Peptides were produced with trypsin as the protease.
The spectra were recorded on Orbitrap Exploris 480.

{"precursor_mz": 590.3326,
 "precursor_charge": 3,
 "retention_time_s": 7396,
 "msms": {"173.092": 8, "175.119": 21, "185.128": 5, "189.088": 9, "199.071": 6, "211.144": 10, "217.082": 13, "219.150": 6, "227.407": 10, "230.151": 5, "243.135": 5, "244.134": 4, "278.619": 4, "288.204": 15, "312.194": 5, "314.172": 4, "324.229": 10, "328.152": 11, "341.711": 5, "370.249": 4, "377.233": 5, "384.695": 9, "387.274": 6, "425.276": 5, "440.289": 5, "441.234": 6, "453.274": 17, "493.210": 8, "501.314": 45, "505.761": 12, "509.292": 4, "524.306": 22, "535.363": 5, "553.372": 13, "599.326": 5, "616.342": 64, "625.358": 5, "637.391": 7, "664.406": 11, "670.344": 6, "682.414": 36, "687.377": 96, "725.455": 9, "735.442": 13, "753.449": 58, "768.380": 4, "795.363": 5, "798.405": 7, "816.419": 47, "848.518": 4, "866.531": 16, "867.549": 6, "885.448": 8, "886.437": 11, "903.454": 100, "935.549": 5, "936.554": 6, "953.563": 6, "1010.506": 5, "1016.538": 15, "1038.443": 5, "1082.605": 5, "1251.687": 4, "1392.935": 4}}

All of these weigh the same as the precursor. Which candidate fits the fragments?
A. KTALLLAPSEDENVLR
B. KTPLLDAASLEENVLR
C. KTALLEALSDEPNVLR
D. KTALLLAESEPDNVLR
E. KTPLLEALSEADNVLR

E; KTPLLEALSEADNVLR.

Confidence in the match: very strong, 99%
Explained peaks: 175.119 is y1, 185.128 is AL internal, 189.088 is SE-CO internal, 199.071 is SE-H2O internal, 211.144 is PL internal, 217.082 is SE internal, 230.151 is b2, 243.135 is LE internal, 288.204 is y2, 312.194 is TPL internal, 314.172 is LEA internal, 324.229 is PLL internal, 341.711 is b6 2+, 370.249 is y3-NH3, 377.233 is b7 2+, 387.274 is y3, 425.276 is TPLL internal, 440.289 is b4, 453.274 is PLLE internal, 501.314 is y4, 524.306 is PLLEA internal, 535.363 is b5-H2O, 553.372 is b5, 616.342 is y5, 637.391 is PLLEAL internal, 664.406 is b6-H2O, 670.344 is y6-NH3, 682.414 is b6, 687.377 is y6, 725.455 is a7, 735.442 is b7-H2O, 753.449 is b7, 798.405 is y7-H2O, 816.419 is y7, 848.518 is b8-H2O, 866.531 is b8, 885.448 is y8-H2O, 886.437 is y8-NH3, 903.454 is y8, 935.549 is b9-H2O, 936.554 is b9-NH3, 953.563 is b9, 1016.538 is y9, 1082.605 is b10